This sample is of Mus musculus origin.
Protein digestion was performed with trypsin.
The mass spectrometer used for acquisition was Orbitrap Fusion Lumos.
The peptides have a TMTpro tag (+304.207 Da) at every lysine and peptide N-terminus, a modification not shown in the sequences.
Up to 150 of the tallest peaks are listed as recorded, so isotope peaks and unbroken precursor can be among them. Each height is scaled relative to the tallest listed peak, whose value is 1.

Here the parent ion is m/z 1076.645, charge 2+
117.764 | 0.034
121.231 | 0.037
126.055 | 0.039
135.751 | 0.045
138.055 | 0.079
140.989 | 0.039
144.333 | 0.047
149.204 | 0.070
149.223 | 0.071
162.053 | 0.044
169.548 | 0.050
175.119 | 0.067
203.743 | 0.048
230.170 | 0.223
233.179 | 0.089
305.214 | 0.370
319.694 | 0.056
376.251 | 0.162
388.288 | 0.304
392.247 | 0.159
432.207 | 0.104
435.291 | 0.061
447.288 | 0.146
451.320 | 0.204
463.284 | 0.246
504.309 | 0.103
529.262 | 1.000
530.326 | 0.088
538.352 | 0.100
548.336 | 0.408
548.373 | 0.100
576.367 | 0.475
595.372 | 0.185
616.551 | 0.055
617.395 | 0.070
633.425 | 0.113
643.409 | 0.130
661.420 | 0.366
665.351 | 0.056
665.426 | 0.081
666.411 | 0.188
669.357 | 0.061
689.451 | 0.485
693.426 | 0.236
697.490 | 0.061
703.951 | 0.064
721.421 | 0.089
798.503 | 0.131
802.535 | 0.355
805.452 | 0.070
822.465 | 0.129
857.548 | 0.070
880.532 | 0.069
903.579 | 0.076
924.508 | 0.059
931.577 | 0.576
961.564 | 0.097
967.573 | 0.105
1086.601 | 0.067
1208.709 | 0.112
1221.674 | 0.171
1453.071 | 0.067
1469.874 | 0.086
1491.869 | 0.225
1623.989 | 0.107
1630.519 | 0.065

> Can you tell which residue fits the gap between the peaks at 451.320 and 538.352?
Spacing 87.032 -> serine (S), residue mass 87.032.

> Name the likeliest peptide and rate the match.
AATIPVSQISTIAGSK
Match confidence: 99%

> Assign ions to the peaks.
451.32 [y1] | 538.35 [y2] | 595.37 [y3] | 666.41 [y4] | 967.57 [y7] | 1208.71 [y9] | 1491.87 [y12] | 376.25 [b1] | 447.29 [b2] | 548.34 [b3] | 661.42 [b4] | 857.55 [b6] | 530.33 [b3-H2O] | 643.41 [b4-H2O] | 633.43 [a4] | 305.21 [cleaved tag]

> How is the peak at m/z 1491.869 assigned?
m/z 1491.869 is identified as y12, representing the last 12 residues (PVSQISTIAGSK), charge 1+.

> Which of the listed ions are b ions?
b1, b2, b3, b4 and b6.

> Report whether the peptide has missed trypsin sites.
None present.